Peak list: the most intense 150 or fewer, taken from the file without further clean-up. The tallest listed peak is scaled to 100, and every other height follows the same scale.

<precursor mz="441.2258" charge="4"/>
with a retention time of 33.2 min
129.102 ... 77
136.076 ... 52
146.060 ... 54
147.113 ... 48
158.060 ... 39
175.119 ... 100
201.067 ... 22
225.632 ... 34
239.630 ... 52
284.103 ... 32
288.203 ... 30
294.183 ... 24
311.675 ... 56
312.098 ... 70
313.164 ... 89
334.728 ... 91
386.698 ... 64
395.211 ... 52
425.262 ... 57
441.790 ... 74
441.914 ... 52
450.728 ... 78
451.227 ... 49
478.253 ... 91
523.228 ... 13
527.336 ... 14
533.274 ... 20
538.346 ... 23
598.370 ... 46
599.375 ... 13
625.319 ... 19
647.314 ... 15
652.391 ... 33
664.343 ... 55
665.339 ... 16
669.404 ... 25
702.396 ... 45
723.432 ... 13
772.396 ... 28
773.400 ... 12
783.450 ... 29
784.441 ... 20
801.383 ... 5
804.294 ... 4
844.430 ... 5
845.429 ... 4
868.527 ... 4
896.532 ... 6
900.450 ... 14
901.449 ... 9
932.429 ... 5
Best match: RSPHFFQPTNQQFK [99%]
Modifications: none; Matched intensity: 40%; Taxon: Mus musculus; Neutral mass: 1760.874 Da
Fragment annotation:
147.11  y1
294.18  y2
664.34  y5
478.25  b4
239.63  b4^2+
625.32  b5
313.16  b5^2+
772.40  b6
386.70  b6^2+
900.45  b7
450.73  b7^2+
129.10  y1-H2O
533.27  y4-NH3
647.31  y5-NH3
844.43  y7-H2O
451.23  b7^2+ M+1
773.40  b6 M+1
845.43  y7-H2O M+1
901.45  b7 M+1
Apparently also in the isolation window: VRAISAANLHLR/3 at m/z 440.93, with y1 175.12, y2 288.20, y3 425.26, y4 538.35, b6 598.37, y5 652.39, b7 669.40, y6 723.43, b8 783.45, b9 896.53

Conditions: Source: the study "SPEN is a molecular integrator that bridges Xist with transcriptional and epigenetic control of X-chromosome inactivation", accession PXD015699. The sample originates from Mus musculus. Experimental condition: material: nuclear extract; extract: GFP-trap immunoprecipitate. For digestion, trypsin was used. Instrument: Q Exactive HF-X, HCD.